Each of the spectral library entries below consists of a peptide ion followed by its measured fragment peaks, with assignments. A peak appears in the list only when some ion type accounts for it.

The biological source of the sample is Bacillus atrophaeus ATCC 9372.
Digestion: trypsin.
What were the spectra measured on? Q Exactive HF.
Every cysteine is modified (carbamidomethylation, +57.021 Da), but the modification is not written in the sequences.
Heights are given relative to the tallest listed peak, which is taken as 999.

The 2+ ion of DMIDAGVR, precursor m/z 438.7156
* 72.081 -> 240 = imm V
* 86.097 -> 999 = imm L/I
* 88.040 -> 64 = a1+
* 158.092 -> 60 = y1-NH3+
* 175.119 -> 200 = y1+
* 219.080 -> 546 = a2+
* 247.075 -> 181 = b2+
* 274.187 -> 71 = y2+
* 331.208 -> 72 = y3+
* 384.235 -> 59 = y4-H2O+
* 402.245 -> 359 = y4+
* 517.271 -> 418 = y5+
* 630.360 -> 236 = y6+
Estimated probability: 99%

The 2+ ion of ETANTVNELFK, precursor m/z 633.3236
* 120.081 -> 372 = imm F
* 129.102 -> 999 = y1-H2O+
* 130.086 -> 262 = y1-NH3+
* 147.112 -> 520 = y1+
* 186.088 -> 183 = int(AN)
* 213.087 -> 328 = b2-H2O+
* 294.181 -> 246 = y2+
* 407.264 -> 234 = y3+
* 499.214 -> 230 = b5-H2O+
* 650.350 -> 685 = y5+
* 749.414 -> 355 = y6+
* 850.464 -> 409 = y7+
* 964.516 -> 328 = y8+
* 1035.535 -> 271 = y9+
Estimated probability: 99%